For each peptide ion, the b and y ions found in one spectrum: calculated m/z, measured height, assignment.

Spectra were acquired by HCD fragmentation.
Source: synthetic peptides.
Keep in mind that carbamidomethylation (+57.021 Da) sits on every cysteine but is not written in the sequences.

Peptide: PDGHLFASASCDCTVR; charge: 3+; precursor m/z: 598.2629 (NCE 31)
175.119 <27> "y1"
213.087 <6> "b2"
260.629 <11> "b5²⁺"
268.136 <5> "y4²⁺"
274.187 <8> "y2"
325.650 <3> "y5²⁺"
334.164 <38> "b6²⁺"
369.682 <38> "b7²⁺"
375.235 <20> "y3"
405.665 <28> "y6²⁺"
407.167 <42> "b4"
413.198 <33> "b8²⁺"
448.717 <9> "b9²⁺"
449.181 <21> "y7²⁺"
520.251 <64> "b5"
535.266 <63> "y4"
650.293 <97> "y5"
667.320 <30> "b6"
738.357 <30> "b7"
810.323 <80> "y6"
825.389 <25> "b8"
896.426 <23> "b9"
897.355 <100> "y7"
968.392 <24> "y8"
983.458 <11> "b10"
1055.424 <34> "y9"
1126.462 <16> "y10"
1273.530 <4> "y11"

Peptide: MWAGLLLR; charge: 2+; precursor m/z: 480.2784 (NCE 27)
175.119 <2> "y1"
288.203 <2> "y2"
318.127 <23> "b2"
389.164 <4> "b3"
401.287 <4> "y3"
414.758 <3> "y7²⁺"
446.186 <1> "b4"
514.371 <3> "y4"
559.270 <1> "b5"
571.393 <27> "y5"
642.430 <100> "y6"
672.354 <1> "b6"
828.509 <23> "y7"

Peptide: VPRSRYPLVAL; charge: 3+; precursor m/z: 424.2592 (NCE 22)
132.102 <17> "y1"
203.139 <10> "y2"
302.207 <1> "y3"
380.217 <1> "b6²⁺"
485.285 <11> "b8²⁺"
534.819 <58> "b9²⁺"
570.338 <100> "b10²⁺"
586.351 <1> "y10²⁺"

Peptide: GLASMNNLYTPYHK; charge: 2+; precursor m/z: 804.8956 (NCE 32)
147.113 <10> "y1"
171.113 <43> "b2"
242.150 <21> "b3"
284.172 <43> "y2"
329.182 <12> "b4"
447.235 <9> "y3"
460.222 <3> "b5"
544.288 <100> "y4"
574.265 <1> "b6"
575.288 <3> "y9²⁺"
640.808 <2> "y10²⁺"
645.336 <41> "y5"
684.324 <5> "y11²⁺"
688.308 <2> "b7"
719.843 <5> "y12²⁺"
801.392 <4> "b8"
808.399 <43> "y6"
921.483 <19> "y7"
964.456 <1> "b9"
1035.526 <20> "y8"
1065.503 <1> "b10"
1149.569 <31> "y9"
1280.609 <14> "y10"
1367.641 <14> "y11"
1438.678 <7> "y12"

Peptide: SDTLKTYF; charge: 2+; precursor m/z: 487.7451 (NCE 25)
166.086 <100> "y1"
203.066 <71> "b2"
304.114 <22> "b3"
329.150 <13> "y2"
336.192 <2> "y5²⁺"
386.716 <14> "y6²⁺"
405.206 <1> "b7²⁺"
417.198 <6> "b4"
430.197 <4> "y3"
444.229 <1> "y7²⁺"
545.293 <6> "b5"
558.292 <49> "y4"
646.341 <19> "b6"
671.376 <45> "y5"
772.424 <92> "y6"
809.404 <38> "b7"
887.451 <10> "y7"

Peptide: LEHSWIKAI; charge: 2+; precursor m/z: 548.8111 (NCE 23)
132.102 <40> "y1"
203.139 <29> "y2"
243.134 <16> "b2"
331.234 <9> "y3"
380.193 <15> "b3"
427.748 <84> "y7²⁺"
447.745 <12> "b7²⁺"
483.264 <100> "b8²⁺"
492.269 <49> "y8²⁺"
653.304 <13> "b5"
717.429 <18> "y6"
766.388 <36> "b6"
854.488 <11> "y7"
894.483 <15> "b7"

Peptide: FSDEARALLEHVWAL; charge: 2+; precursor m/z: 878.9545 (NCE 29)
132.102 <1> "y1"
203.139 <1> "y2"
350.135 <1> "b3"
389.218 <7> "y3"
479.177 <1> "b4"
488.287 <1> "y4"
502.264 <1> "b9²⁺"
566.785 <2> "b10²⁺"
625.346 <4> "y5"
635.315 <100> "b11²⁺"
684.849 <69> "b12²⁺"
704.391 <2> "y12²⁺"
706.315 <1> "b6"
754.388 <2> "y6"
761.904 <1> "y13²⁺"
777.353 <1> "b7"
777.889 <29> "b13²⁺"
805.420 <1> "y14²⁺"
813.407 <57> "b14²⁺"
867.472 <1> "y7"
890.437 <4> "b8"
1003.521 <7> "b9"
1132.563 <30> "b10"
1269.622 <13> "b11"
1278.732 <1> "y11"
1368.691 <16> "b12"

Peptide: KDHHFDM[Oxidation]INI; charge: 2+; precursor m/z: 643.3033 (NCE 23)
132.102 <3> "y1"
244.129 <10> "b2"
246.145 <32> "y2"
359.229 <5> "y3"
381.188 <12> "b3"
464.193 <11> "b7²⁺"
506.264 <6> "y4"
518.247 <13> "b4"
520.735 <23> "b8²⁺"
577.756 <100> "b9²⁺"
579.256 <1> "y9²⁺"
621.291 <13> "y5"
665.315 <10> "b5"
768.360 <4> "y6"
780.342 <9> "b6"
905.419 <7> "y7"
927.378 <6> "b7"
1040.462 <21> "b8"
1042.477 <6> "y8"
1154.505 <2> "b9"
1157.504 <2> "y9"

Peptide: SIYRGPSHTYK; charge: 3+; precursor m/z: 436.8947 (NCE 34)
147.113 <25> "y1"
201.123 <8> "b2"
274.645 <4> "y4²⁺"
289.158 <1> "b5²⁺"
310.176 <28> "y2"
364.187 <3> "b3"
395.198 <1> "y7²⁺"
411.224 <18> "y3"
449.730 <4> "b8²⁺"
473.249 <7> "y8²⁺"
500.254 <2> "b9²⁺"
520.288 <3> "b4"
548.283 <5> "y4"
554.780 <100> "y9²⁺"
577.309 <10> "b5"
581.786 <3> "b10²⁺"
611.322 <13> "y10²⁺"
635.315 <4> "y5"
674.362 <3> "b6"
732.367 <2> "y6"
761.394 <13> "b7"
789.389 <7> "y7"
898.453 <1> "b8"

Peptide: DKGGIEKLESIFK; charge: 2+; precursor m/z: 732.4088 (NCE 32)
147.113 <49> "y1"
244.129 <22> "b2"
294.181 <100> "y2"
301.151 <8> "b3"
358.172 <11> "b4"
407.265 <7> "y3"
432.763 <1> "y7²⁺"
471.256 <16> "b5"
485.764 <3> "b9²⁺"
494.297 <29> "y4"
497.284 <2> "y8²⁺"
529.280 <7> "b10²⁺"
553.826 <1> "y9²⁺"
582.337 <5> "y10²⁺"
585.822 <5> "b11²⁺"
600.299 <13> "b6"
610.848 <48> "y11²⁺"
623.340 <18> "y5"
659.356 <3> "b12²⁺"
674.895 <54> "y12²⁺"
728.394 <13> "b7"
736.424 <23> "y6"
841.478 <7> "b8"
864.519 <20> "y7"
970.520 <11> "b9"
993.562 <31> "y8"
1057.552 <11> "b10"
1106.646 <6> "y9"
1163.667 <12> "y10"
1170.636 <20> "b11"
1220.688 <42> "y11"
1317.705 <9> "b12"

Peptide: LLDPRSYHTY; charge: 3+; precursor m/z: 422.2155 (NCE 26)
182.081 <3> "y1"
227.175 <9> "b2"
283.129 <8> "y2"
342.202 <13> "b3"
413.696 <1> "y6²⁺"
420.188 <1> "y3"
462.222 <100> "y7²⁺"
491.759 <1> "b8²⁺"
519.736 <7> "y8²⁺"
542.283 <1> "b9²⁺"
576.278 <15> "y9²⁺"
583.251 <1> "y4"
670.283 <1> "y5"
826.384 <1> "y6"
845.452 <1> "b7"
923.437 <1> "y7"

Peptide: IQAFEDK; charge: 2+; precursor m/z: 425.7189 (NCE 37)
147.113 <42> "y1"
242.150 <19> "b2"
262.140 <100> "y2"
269.629 <2> "y4²⁺"
313.187 <4> "b3"
391.182 <27> "y3"
538.251 <32> "y4"
609.288 <32> "y5"
737.346 <6> "y6"

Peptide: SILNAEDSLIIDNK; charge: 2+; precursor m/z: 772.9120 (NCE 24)
147.113 <6> "y1"
201.123 <100> "b2"
261.156 <28> "y2"
314.207 <35> "b3"
376.183 <72> "y3"
428.250 <16> "b4"
489.267 <81> "y4"
499.287 <24> "b5"
559.290 <3> "y10²⁺"
602.351 <30> "y5"
616.312 <8> "y11²⁺"
628.330 <6> "b6"
672.854 <72> "y12²⁺"
715.435 <11> "y6"
729.396 <2> "y13²⁺"
743.357 <12> "b7"
802.467 <24> "y7"
830.389 <4> "b8"
917.494 <52> "y8"
943.473 <8> "b9"
1046.536 <82> "y9"
1056.557 <14> "b10"
1117.573 <79> "y10"
1169.641 <5> "b11"
1231.616 <99> "y11"
1284.668 <1> "b12"
1344.701 <49> "y12"
1398.711 <1> "b13"

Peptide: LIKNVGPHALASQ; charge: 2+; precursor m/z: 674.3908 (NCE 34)
147.076 <93> "y1"
227.175 <30> "b2"
234.108 <100> "y2"
305.146 <19> "y3"
355.270 <5> "b3"
418.230 <9> "y4"
430.261 <35> "b8²⁺"
465.780 <48> "b9²⁺"
469.313 <39> "b4"
489.267 <8> "y5"
522.322 <14> "b10²⁺"
557.840 <11> "b11²⁺"
561.307 <30> "y11²⁺"
568.382 <16> "b5"
601.356 <6> "b12²⁺"
617.849 <5> "y12²⁺"
625.403 <7> "b6"
626.326 <16> "y6"
722.456 <2> "b7"
723.378 <22> "y7"
780.400 <42> "y8"
859.515 <7> "b8"
879.468 <20> "y9"
930.552 <17> "b9"
993.511 <43> "y10"
1043.636 <13> "b10"
1114.673 <14> "b11"
1121.606 <44> "y11"
1201.705 <7> "b12"
1234.690 <2> "y12"